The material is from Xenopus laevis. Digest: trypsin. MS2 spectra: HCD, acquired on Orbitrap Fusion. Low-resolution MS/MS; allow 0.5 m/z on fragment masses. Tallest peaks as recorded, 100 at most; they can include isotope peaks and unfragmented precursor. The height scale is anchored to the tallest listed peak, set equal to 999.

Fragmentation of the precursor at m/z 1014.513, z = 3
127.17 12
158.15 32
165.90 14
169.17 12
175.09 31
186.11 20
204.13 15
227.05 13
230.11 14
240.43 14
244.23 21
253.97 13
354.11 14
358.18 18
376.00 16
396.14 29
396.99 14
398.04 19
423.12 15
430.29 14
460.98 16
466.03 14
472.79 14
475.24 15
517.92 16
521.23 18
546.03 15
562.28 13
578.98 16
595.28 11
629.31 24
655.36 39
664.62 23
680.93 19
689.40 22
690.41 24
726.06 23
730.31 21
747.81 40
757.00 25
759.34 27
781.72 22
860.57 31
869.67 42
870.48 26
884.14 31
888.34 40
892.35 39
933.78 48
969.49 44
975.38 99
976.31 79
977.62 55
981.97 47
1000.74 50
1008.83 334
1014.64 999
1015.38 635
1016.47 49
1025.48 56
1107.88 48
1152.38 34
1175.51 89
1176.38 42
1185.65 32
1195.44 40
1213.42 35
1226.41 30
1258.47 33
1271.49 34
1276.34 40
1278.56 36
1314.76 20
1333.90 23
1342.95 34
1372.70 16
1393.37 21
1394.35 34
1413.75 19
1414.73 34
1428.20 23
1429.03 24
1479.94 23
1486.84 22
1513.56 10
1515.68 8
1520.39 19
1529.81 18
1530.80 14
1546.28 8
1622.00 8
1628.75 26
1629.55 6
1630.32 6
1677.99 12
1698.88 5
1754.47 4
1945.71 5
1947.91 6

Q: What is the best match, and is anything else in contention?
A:
1. NAATGELRGINETSVDHTSLSAQNSLSLR [99%]

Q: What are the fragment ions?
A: 1008.83 [precursor-H2O+++] | 975.38 [y9] | 1175.51 [y11] | 976.31 [y9 isotope] | 977.62 [b19++] | 933.78 [b18++] | 1176.38 [y11 isotope] | 1276.34 [y12] | 888.34 [y8] | 655.36 [b13-H2O++] | 1414.73 [b14] | 1342.95 [y25++] | 1258.47 [y12-H2O] | 175.09 [y1] | 1226.41 [b12] | 1628.75 [b16] | 689.40 [y6] | 1393.37 [y26++] | 186.11 [b2] | 398.04 [b5-NH3] | 1413.75 [y13] | 1513.56 [b15]

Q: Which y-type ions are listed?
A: y1, y6, y8, y9, y11, y12, y13, y25 and y26.

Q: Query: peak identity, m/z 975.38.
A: The ion y9 gives the peak at m/z 975.38; it corresponds to the last 9 residues (SAQNSLSLR), charge 1+.